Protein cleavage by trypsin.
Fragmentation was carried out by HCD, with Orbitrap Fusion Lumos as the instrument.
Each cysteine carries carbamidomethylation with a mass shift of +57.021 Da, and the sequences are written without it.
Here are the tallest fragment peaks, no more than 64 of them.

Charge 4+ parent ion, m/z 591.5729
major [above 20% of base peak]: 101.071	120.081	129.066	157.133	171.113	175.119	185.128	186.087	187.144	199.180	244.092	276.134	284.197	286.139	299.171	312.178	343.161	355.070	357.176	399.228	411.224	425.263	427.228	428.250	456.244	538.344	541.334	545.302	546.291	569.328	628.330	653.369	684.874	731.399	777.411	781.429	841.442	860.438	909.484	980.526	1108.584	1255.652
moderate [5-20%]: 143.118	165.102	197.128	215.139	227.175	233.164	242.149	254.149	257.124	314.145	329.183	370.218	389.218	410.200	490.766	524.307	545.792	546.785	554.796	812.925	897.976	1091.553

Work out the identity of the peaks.
175.119 [y1] | 312.178 [y2] | 425.263 [y3] | 538.344 [y4] | 653.369 [y5] | 781.429 [y6] | 909.484 [y7] | 980.526 [y8] | 490.766 [y8++] | 1108.584 [y9] | 554.796 [y9++] | 1255.652 [y10] | 628.330 [y10++] | 684.874 [y11++] | 777.411 [y13++] | 812.925 [y14++] | 841.442 [y15++] | 897.976 [y16++] | 171.113 [b2] | 286.139 [b3] | 357.176 [b4] | 456.244 [b5] | 569.328 [b6] | 1091.553 [y9-NH3] | 545.792 [y9-H2O++] | 143.118 [a2] | 329.183 [a4] | 428.250 [a5] | 541.334 [a6] | 129.066 [GA internal] | 186.087 [GQ internal] | 199.180 [IL-CO internal] | 227.175 [IL internal] | 242.149 [QL internal] | 244.092 [QD internal] | 257.124 [QQ internal] | 276.134 [FQ internal] | 284.197 [AVI internal] | 299.171 [GQL internal] | 314.145 [GAGQ internal] | 343.161 [GDAV internal] | 389.218 [QLF internal] | 101.071 [imm(Q)] | 120.081 [imm(F)]

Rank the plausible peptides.
LGDAVILGAGQLFQAQQDLLHR - 0.99

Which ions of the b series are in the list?
b2, b3, b4, b5 and b6.

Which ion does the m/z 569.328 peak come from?
Ion: b6. m/z: 569.328. Corresponds to the first 6 residues (LGDAVI), charge 1+.

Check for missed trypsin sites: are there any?
Zero.